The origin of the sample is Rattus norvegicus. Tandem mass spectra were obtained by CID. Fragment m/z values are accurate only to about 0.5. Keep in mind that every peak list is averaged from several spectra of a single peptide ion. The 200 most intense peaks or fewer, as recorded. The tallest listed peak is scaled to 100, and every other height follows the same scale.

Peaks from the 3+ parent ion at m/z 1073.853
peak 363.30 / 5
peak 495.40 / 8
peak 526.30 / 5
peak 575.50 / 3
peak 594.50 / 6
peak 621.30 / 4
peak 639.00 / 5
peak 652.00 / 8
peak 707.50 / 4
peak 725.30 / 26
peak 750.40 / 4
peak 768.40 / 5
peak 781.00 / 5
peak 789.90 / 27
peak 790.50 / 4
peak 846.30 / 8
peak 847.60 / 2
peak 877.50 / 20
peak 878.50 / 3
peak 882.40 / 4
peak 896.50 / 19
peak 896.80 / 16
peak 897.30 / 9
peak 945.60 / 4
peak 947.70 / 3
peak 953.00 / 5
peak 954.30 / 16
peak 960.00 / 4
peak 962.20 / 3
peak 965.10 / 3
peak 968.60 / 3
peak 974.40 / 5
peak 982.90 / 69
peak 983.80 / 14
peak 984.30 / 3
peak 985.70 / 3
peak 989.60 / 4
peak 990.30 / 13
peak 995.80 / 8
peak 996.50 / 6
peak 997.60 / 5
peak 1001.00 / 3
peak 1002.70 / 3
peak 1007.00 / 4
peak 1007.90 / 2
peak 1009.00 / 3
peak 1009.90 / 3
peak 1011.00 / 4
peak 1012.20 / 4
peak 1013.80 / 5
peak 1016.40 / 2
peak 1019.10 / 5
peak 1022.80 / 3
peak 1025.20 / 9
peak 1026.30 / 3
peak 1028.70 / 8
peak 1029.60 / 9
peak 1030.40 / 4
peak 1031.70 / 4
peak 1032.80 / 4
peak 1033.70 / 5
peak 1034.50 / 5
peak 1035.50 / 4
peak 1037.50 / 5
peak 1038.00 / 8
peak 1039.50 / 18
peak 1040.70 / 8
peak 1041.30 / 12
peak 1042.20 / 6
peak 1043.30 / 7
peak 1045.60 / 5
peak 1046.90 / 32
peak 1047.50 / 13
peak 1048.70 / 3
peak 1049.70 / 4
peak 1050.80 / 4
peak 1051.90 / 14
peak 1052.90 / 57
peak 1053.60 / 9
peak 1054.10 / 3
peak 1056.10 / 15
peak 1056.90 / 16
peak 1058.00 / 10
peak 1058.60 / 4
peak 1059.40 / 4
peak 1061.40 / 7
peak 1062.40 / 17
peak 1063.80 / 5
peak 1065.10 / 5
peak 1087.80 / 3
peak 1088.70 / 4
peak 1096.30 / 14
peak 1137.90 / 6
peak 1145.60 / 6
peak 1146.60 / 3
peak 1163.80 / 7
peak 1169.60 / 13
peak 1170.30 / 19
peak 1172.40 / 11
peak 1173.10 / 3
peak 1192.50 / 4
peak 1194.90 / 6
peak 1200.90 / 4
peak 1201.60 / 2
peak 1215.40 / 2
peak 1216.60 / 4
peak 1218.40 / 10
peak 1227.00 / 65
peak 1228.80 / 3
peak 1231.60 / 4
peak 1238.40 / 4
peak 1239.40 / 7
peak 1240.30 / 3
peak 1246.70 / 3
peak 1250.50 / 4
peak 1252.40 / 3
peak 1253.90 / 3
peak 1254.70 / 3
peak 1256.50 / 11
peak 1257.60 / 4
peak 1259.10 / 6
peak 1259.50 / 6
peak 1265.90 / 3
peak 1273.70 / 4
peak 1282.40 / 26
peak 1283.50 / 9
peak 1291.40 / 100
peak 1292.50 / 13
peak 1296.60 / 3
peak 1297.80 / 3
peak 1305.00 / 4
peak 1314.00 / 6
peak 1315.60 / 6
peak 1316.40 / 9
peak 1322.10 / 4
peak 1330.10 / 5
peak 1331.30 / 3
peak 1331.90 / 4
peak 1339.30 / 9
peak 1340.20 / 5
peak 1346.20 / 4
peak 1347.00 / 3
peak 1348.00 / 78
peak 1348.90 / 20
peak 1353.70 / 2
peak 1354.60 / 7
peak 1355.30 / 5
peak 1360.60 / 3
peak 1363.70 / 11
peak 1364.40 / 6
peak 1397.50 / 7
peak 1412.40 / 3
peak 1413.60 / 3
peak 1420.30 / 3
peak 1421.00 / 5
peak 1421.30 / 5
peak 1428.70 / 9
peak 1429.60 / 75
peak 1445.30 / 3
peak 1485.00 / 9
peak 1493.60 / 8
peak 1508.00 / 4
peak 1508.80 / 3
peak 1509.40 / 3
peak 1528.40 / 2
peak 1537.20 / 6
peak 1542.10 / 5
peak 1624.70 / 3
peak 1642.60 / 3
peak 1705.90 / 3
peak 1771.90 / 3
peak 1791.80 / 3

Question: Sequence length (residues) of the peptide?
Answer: The peptide has 28 residues.

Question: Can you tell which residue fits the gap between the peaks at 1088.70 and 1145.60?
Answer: A residue mass of 57.02, that of glycine (G), matches the observed gap of 56.90.

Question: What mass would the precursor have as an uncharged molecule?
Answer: M = (m/z − 1.00728) × 3 = 3218.537 Da.

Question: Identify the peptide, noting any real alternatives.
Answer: M[+15.9949]SQYLENM[+15.9949]NIGDTIEFRGPNGLLVYQGK - firm, 99%

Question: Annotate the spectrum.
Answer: y4 at 495.40, b4 at 526.30, y6 at 707.50, y13²⁺ or y20-H2O³⁺ at 725.30, b6 at 768.40, y14²⁺ at 789.90, y15²⁺ at 846.30, y8 at 877.50, y8+i at 878.50, b7 at 882.40, y16²⁺ at 896.50, y17²⁺ at 954.30, y18²⁺ at 982.90, y27³⁺ at 1025.20, b17²⁺ at 1038.00, y19²⁺ at 1039.50, y10 at 1088.70, y20²⁺ at 1096.30, y11 at 1145.60, y11+i at 1146.60, y21²⁺ at 1169.60, b20²⁺ at 1172.40, y22²⁺ at 1227.00, b10 at 1256.50, b10+i at 1257.60, y23²⁺ at 1291.40, y24²⁺ at 1348.00, b12 at 1428.70, y25²⁺ at 1429.60, y26²⁺ at 1493.60, b15 at 1771.90

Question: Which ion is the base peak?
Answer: The signal at m/z 1291.40 is annotated y23²⁺: the last 23 residues (ENMNIGDTIEFRGPNGLLVYQGK), charge 2+.

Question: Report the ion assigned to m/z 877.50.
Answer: The signal at m/z 877.50 is annotated y8: the last 8 residues (GLLVYQGK), charge 1+.